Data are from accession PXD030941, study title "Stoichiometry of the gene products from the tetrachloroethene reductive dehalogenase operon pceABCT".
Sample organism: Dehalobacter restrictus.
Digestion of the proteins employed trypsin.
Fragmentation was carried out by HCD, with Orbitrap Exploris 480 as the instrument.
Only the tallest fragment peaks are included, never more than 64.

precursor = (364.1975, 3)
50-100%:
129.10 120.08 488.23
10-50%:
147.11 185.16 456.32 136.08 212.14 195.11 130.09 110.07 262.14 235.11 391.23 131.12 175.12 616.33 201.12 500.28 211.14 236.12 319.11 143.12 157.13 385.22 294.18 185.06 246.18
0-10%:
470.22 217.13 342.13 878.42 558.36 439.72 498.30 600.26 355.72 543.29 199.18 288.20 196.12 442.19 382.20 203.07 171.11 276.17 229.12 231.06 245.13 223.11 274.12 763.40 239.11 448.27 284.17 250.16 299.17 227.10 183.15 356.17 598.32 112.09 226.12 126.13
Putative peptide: VIDFKPEDK
P(correct): 0.99
Alternatives: none
Modified residues: none | Elemental formula: C50H79N11O16 | Precursor mass error: +0.0 ppm | Intensity explained: 44% | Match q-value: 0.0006 | Protein: 4-hydroxy-3-methylbut-2-enyl diphosphate reductase (ispH, A0A857DK34) | Protein positions: 623-631 | Residues the ladder does not order: V1-I2, P6-E7
Peak identities:
* 120.08 = immonium F
* 129.10 = y1-H2O
* 130.09 = y1-NH3
* 147.11 = y1
* 185.16 = a2
* 262.14 = y2
* 342.13 = internal PED
* 382.20 = y6++
* 439.72 = y7++
* 470.22 = y4-H2O
* 488.23 = y4
* 598.32 = y5-H2O
* 616.33 = y5
* 763.40 = y6
* 878.42 = y7